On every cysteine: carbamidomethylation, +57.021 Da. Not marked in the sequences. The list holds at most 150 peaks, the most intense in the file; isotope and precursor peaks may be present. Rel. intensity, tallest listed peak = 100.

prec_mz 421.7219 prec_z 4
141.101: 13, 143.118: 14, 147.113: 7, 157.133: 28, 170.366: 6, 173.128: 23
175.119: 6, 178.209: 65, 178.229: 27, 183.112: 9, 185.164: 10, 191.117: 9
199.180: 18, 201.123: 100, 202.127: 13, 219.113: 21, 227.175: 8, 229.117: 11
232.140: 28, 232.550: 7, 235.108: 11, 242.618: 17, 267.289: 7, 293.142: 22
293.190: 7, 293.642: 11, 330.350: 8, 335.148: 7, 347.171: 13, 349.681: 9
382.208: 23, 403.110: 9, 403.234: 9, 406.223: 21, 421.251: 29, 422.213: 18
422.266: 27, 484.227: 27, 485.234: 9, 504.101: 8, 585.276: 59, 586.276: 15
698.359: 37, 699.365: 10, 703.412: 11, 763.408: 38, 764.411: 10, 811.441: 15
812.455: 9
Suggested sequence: DIK(+114.04)SDSILLTHDGR [99%]
Modified residues: a diglycine remnant of ubiquitin on K3
Molecular formula: C70H118N22O26
Precursor error: -0.2 ppm
Matched intensity: 49%
Bonds covered: 8 of 13
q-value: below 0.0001
Protein match: Serine/threonine-protein kinase PAK 4 (PAK4, O96013)
Position in protein: 440-453
Species: Homo sapiens
Measured neutral mass: 1682.858 Da
Order taken from the database: D1-I2, K3-I7
Interpreted peaks:
| m/z | ion |
|---|---|
| 175.119 | y1 |
| 199.180 | internal IL-28 |
| 201.123 | a2 |
| 202.127 | a2 iso1 |
| 227.175 | internal IL |
| 229.117 | b2 |
| 232.140 | y2 |
| 242.618 | y4^2 |
| 293.142 | y5^2 |
| 293.642 | y5^2 iso1 |
| 347.171 | y3 |
| 349.681 | y6^2 |
| 406.223 | y7^2 |
| 484.227 | y4 |
| 485.234 | y4 iso1 |
| 585.276 | y5 |
| 586.276 | y5 iso1 |
| 698.359 | y6 |
| 699.365 | y6 iso1 |
| 811.441 | y7 |

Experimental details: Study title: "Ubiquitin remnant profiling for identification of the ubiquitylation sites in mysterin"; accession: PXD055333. Species sampled: Homo sapiens. Recorded for this sample: strain: HEK293T; material: cells; genotype: mysterin RING finger mutant (H4014N) overexpression; extract: K-ε-GG ubiquitin remnant peptide enrichment. Proteins were cut into peptides with trypsin. Data were collected with HCD fragmentation on Orbitrap Fusion Lumos.